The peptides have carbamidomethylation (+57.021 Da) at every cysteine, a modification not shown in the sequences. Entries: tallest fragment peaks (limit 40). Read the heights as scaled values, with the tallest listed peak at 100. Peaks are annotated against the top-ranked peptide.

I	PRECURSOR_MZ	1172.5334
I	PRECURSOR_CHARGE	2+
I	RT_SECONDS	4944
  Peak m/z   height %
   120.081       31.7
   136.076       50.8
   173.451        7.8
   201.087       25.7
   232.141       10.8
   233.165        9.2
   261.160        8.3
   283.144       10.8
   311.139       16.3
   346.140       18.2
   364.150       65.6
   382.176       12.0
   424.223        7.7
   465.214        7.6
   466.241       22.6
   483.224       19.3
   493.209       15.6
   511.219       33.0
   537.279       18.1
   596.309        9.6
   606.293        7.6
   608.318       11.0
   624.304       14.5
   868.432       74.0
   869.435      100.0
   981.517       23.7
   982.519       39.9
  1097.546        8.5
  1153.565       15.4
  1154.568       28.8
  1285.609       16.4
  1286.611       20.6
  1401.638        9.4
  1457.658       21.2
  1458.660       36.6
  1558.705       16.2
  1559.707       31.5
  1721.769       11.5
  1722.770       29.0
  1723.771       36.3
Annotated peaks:
ion	m/z
y2 +GR	232.141
y4 +SF	466.241
y5 +A	537.279
y6 +A	608.318
y8 +PY	868.432
y9 +I	981.517
y11 +GD	1153.565
b2 +EA	201.087
b3 +Y	364.150
b4 +F	511.219
b5 +I	624.304
b3-H2O	346.140
b4-H2O	493.209
b5-H2O	606.293
a4	483.224
a5	596.309
internal FI-CO	233.165
internal FI	261.160
internal YF-CO	283.144
internal YF	311.139
internal AYF	382.176
internal YFI	424.223
immonium F	120.081
immonium Y	136.076
Best hit: EAYFIYTGDMGDIPYAASFGR, probability 99%
PTMs: none; Elemental formula: C108H150N24O33S; Backbone bonds with an ion: 11 of 20; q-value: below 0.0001; Species: Sulfurospirillum multivorans; Stretches of unproven order: E1-A2, Y6-M10, G11-D12, P14-Y15, S18-F19, G20-R21

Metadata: The study covers Sulfurospirillum multivorans and Sulfurospirillum cavolei NBRC 109482. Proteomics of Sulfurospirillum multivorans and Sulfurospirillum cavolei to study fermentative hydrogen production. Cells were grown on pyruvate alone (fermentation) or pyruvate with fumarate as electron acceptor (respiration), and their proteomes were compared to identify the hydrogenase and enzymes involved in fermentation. Sample conditions: material: cells; extract: crude extract, short SDS gel cleanup. Peptides were generated by digestion with trypsin. Data were collected with HCD fragmentation on Orbitrap Fusion.